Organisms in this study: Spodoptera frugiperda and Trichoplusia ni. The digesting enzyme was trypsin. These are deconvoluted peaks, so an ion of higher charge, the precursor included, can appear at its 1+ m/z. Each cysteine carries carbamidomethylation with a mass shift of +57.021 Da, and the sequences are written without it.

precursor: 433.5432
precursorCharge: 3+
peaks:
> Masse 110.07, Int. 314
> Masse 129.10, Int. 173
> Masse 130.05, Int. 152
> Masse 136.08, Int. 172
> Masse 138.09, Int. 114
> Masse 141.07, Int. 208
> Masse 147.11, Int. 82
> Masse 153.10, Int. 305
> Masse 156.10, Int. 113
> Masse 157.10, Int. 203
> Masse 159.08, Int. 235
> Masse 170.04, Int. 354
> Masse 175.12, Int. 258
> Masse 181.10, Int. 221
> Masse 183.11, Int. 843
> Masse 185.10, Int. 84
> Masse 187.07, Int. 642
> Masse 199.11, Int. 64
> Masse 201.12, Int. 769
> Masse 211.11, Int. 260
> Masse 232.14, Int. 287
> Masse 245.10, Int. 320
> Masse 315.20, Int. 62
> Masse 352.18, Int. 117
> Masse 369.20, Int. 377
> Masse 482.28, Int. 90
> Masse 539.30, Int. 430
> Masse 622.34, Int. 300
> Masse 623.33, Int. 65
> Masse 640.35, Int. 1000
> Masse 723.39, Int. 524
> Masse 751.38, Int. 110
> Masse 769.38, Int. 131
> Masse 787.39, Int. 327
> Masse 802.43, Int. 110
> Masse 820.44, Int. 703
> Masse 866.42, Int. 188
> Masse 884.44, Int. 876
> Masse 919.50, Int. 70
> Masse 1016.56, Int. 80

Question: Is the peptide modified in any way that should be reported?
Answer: The answer is yes: oxidation on M6.

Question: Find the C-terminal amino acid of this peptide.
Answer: R (arginine).

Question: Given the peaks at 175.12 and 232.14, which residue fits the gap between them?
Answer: Spacing 57.02 -> glycine (G), residue mass 57.02.

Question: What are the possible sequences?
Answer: EVGEPM[Oxidation]TGIHGR (0.99)

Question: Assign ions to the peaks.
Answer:
immonium H	110.07
VG-CO internal	129.10
TG-H2O internal	141.07
VG internal	157.10
TG internal	159.08
y1	175.12
y3^2	185.10
GE internal	187.07
a2	201.12
b2-H2O	211.11
y2	232.14
PM[Oxidation] internal	245.10
y3	369.20
y4	482.28
y5	539.30
y6-H2O	622.34
y6	640.35
y7-CH4SO	723.39
y7-H2O	769.38
y7	787.39
y8-CH4SO	820.44
y8-H2O	866.42
y8	884.44

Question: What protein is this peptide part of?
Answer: Transmembrane protein 135 isoform X1 (LOC118269602, A0A9R0ECY9, Spodoptera frugiperda), residues 204 to 215; it is shared, with other genes numbering 1.

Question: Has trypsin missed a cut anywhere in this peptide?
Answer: Missed sites: 0.